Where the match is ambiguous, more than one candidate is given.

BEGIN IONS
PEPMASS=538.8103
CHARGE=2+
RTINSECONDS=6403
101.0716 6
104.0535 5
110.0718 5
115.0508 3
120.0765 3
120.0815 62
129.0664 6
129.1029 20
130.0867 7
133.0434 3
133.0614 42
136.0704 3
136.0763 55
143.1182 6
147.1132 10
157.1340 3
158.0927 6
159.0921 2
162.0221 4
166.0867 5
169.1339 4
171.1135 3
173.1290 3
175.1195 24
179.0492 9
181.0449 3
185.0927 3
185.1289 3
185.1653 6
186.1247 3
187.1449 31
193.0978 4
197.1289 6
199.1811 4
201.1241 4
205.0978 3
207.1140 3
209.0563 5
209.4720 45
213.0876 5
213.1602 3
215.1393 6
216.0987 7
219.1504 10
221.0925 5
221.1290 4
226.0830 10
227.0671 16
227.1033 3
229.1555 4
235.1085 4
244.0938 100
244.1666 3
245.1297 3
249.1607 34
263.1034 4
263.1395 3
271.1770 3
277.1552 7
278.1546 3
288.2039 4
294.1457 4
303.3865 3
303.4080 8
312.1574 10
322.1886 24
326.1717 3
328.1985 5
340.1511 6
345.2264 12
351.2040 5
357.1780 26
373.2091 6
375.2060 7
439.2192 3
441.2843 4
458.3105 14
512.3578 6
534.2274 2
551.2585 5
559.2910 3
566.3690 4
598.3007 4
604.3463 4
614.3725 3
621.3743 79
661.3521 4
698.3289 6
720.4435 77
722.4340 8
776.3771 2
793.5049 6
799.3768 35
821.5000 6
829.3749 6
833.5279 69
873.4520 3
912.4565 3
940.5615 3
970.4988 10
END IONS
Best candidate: DQLVYIGLR (0.99)
Mods: none; Molecular formula: C49H81N13O14; Precursor mass error: +3.2 ppm; Taxon: Drosophila melanogaster; Stretches of unproven order: D1-Q2
Interpreted peaks: {"101.0716": "imm. Q", "136.0763": "imm. Y", "143.1182": "int(IG-CO)", "158.0927": "y1-NH3", "171.1135": "int(IG)", "175.1195": "y1", "185.1653": "int(LV-CO)", "213.1602": "int(LV)", "216.0987": "a2", "226.0830": "b2-H2O", "227.0671": "b2-NH3", "244.0938": "b2", "249.1607": "int(YI-CO)", "263.1395": "int(VY)", "271.1770": "y2-NH3", "277.1552": "int(YI)", "288.2039": "y2", "328.1985": "y3-NH3", "340.1511": "b3-NH3", "345.2264": "y3", "357.1780": "b3", "439.2192": "b4-NH3", "441.2843": "y4-NH3", "458.3105": "y4", "604.3463": "y5-NH3", "621.3743": "y5", "720.4435": "y6", "833.5279": "y7"}

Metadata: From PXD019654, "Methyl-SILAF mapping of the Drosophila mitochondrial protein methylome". Organism: Drosophila melanogaster. Digestion protease: trypsin. Precursor fragmentation: HCD.